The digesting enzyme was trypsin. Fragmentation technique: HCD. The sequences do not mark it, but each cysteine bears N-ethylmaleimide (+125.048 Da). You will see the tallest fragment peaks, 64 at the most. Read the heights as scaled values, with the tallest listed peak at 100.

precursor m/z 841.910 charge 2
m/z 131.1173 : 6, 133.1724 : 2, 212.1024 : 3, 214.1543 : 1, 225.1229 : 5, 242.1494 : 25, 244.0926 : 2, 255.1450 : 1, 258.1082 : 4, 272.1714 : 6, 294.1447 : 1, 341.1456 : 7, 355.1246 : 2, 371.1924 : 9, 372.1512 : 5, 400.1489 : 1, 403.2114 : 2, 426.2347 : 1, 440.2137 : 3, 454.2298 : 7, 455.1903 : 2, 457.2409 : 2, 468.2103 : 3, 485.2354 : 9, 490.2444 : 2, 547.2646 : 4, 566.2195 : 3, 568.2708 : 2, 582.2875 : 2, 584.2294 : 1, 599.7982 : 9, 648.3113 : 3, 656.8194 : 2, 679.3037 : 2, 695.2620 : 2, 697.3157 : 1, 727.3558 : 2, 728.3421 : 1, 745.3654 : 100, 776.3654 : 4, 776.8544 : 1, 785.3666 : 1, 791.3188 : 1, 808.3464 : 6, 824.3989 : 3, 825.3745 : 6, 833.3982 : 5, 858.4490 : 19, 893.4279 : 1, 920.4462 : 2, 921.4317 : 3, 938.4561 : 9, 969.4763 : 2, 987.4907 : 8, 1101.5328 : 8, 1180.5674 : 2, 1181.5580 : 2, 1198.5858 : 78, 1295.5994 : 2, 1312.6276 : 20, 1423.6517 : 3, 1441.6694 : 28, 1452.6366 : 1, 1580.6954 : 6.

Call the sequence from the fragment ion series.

The precursor, m/z 841.910 with charge state 2+, has neutral mass 1681.805 Da.

y ions read from the C-terminal end; the starting point is water plus a proton (19.018):
y2 272.1714: +253.1536 = possibly P + R (order not shown)
y3 403.2114: +131.0400 = M
y4 490.2444: +87.0330 = S
y5 547.2646: +57.0202 = G
y6 648.3113: +101.0467 = T
y7 745.3654: +97.0541 = P
y8 858.4490: +113.0836 = L/I
y9 987.4907: +129.0417 = E
y10 1101.5328: +114.0421 = N
y11 1198.5858: +97.0530 = P
y12 1312.6276: +114.0418 = N
y13 1441.6694: +129.0418 = E
From the final y ion to the full peptide (MH+): 241.14 = possibly L/I + Q (order not shown)

The b ions, taken from the N-terminus, build up from a proton (1.007):
b2 242.1494: +241.1421 = possibly L/I + Q (order not shown)
b3 371.1924: +129.0430 = E
b4 485.2354: +114.0430 = N
b5 582.2875: +97.0521 = P
b7 825.3745: +243.0870 = possibly D + Q, or E + N, or G + W (order not shown)
b8 938.4561: +113.0816 = L/I

Partial sequence: {241.1421}ENPNELPTGSM{253.1536}. L is written for L/I.

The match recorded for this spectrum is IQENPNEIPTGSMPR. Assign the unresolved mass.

241.1421: IQ, 241.143 by calculation
253.1536: PR, 253.154 by calculation
Calculated mass 1681.809 Da; observed 1681.805 Da.

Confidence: secure, 99%
Interpreted peaks: 212.1024 = int NP, 214.1543 = a2, 225.1229 = b2-NH3, 242.1494 = b2, 244.0926 = int EN, 255.1450 = y2-NH3, 258.1082 = int QE, 272.1714 = y2, 341.1456 = int ENP, 371.1924 = b3, 372.1512 = int QEN, 403.2114 = y3, 454.2298 = int PNEI, 455.1903 = int ENPN, 457.2409 = a4, 468.2103 = b4-NH3, 485.2354 = b4, 490.2444 = y4, 547.2646 = y5, 582.2875 = b5, 599.7982 = y11^2, 648.3113 = y6, 656.8194 = y12^2, 679.3037 = b6-NH3, 727.3558 = y7-H2O, 728.3421 = y7-NH3, 745.3654 = y7, 776.3654 = y14-H2O^2, 776.8544 = y14-NH3^2, 785.3666 = y14^2, 808.3464 = b7-NH3, 825.3745 = b7, 833.3982 = precursor-NH3^2, 858.4490 = y8, 920.4462 = b8-H2O, 921.4317 = b8-NH3, 938.4561 = b8, 969.4763 = y9-H2O, 987.4907 = y9, 1101.5328 = y10, 1180.5674 = y11-H2O, 1181.5580 = y11-NH3, 1198.5858 = y11, 1295.5994 = y12-NH3, 1312.6276 = y12, 1423.6517 = y13-H2O, 1441.6694 = y13